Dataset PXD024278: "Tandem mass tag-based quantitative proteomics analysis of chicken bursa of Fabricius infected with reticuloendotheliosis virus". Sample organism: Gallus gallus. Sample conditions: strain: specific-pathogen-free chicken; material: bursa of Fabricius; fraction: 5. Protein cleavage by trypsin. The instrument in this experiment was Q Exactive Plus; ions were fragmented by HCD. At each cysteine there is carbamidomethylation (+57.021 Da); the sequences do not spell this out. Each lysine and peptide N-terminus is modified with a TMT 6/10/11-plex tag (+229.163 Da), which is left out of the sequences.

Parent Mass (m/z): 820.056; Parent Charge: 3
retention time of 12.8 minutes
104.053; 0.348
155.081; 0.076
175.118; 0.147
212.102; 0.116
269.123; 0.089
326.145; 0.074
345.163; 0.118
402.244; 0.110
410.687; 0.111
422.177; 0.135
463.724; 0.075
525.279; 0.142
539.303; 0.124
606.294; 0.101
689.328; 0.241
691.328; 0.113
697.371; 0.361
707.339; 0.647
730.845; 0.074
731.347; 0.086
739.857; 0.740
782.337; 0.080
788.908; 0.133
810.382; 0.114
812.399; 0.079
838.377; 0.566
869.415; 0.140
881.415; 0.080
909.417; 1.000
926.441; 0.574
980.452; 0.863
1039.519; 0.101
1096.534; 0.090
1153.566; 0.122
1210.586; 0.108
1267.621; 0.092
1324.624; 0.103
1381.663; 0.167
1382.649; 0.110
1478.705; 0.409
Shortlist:
1) DSSSTMAAPGGGGGGLGGDSAHQVR (99%)
Modifications: only the fixed ones
Chemical formula: C95[13C]4H161N32[15N]O38S
Monoisotopic mass: 2457.1506 Da
Cleavages seen: 18 of 24
Species: Gallus gallus
Residues whose order the peaks leave open: D1-S4, S20-A21, Q23-V24
Assigned peaks:
m/z 104.053: imm. M
m/z 155.081: PG internal
m/z 175.118: y1
m/z 212.102: PGG internal
m/z 269.123: PGGG internal
m/z 326.145: PGGGG internal
m/z 402.244: y3
m/z 463.724: y9++
m/z 539.303: y4
m/z 606.294: b4
m/z 689.328: b5-H2O
m/z 691.328: y16++
m/z 697.371: y6
m/z 707.339: b5
m/z 730.845: y17-H2O++
m/z 731.347: y17-NH3++
m/z 739.857: y17++
m/z 810.382: a6
m/z 812.399: y7
m/z 838.377: b6
m/z 869.415: y8
m/z 881.415: a7
m/z 909.417: b7
m/z 926.441: y9
m/z 980.452: b8
m/z 1039.519: y10
m/z 1153.566: y12
m/z 1210.586: y13
m/z 1267.621: y14
m/z 1324.624: y15
m/z 1381.663: y16
m/z 1478.705: y17